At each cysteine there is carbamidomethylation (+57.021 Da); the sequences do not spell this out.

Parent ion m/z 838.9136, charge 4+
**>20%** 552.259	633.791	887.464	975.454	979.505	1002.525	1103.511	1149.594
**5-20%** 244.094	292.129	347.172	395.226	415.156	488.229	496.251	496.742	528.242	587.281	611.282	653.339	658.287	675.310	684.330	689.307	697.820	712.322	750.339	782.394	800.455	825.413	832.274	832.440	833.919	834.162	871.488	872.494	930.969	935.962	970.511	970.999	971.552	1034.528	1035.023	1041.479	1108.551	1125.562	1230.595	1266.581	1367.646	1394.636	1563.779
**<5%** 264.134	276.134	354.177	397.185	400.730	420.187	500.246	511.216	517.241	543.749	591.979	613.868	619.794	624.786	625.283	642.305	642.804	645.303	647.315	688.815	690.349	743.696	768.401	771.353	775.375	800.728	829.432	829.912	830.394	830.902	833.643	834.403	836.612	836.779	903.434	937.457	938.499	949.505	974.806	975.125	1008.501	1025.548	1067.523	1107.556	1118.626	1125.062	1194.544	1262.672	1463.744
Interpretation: AEETRYPQQYQPSPLPVHYELLTDGYTR via the M+1 peak (very likely)
Mods: none
Formula: C151H223N39O48
Calculated monoisotopic mass: 3350.6208 Da
Explained intensity: 60%
Cleavages seen: 17 of 27
Protein match: Putative RNA-binding protein 15B (RBM15B, Q8NDT2)
Protein's organism: Homo sapiens
Residues the ladder does not order: A1-R5, P7-Q8, P14-L15, P16-V17, G25-R28
Matched peaks: y17++ = 979.505 | y15++ = 887.464 | b9 = 1103.511 | b9++ = 552.259 | b8 = 975.454 | b10++ = 633.791 | b11 = 1394.636 | y18-NH3++ = 1035.023 | b11++ = 697.820 | b6 = 750.339 | y13++ = 782.394 | b10 = 1266.581 | y13 = 1563.779 | y4 = 496.251 | y17-H2O++ = 970.511 | b5 = 587.281 | int. QY = 292.129 | y17-NH3++ = 970.999 | y16++ = 930.969 | y19++ isotope = 1125.562 | y17+++ = 653.339 | y7 = 825.413 | int. PSPL = 395.226 | p-H2O++++ = 834.162 | y5 = 611.282 | y6 = 712.322 | y11++ = 684.330 | y10 = 1230.595 | b11-NH3++ = 689.307 | y18-H2O++ = 1034.528 | y11 = 1367.646 | b8++ = 488.229 | p-NH3++++ = 834.403 | y9 = 1067.523 | y19++ = 1125.062 | int. PQQYQ = 645.303 | b9-NH3++ = 543.749 | b10-NH3++ = 625.283 | int. PQQ = 354.177 | b11-H2O++ = 688.815 | y8 = 938.499 | y15+++ = 591.979 | int. QY-CO = 264.134 | b10-H2O++ = 624.786 | int. YPQQ = 517.241 | int. QQY = 420.187

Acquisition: Species sampled: Homo sapiens. Recorded for this sample: strain: U2OS; treatment: hydroxyurea; time: 24 h; extract: His10-SUMO-2 conjugate purification (denaturing). Cleavage enzyme: trypsin. Fragmentation used: HCD.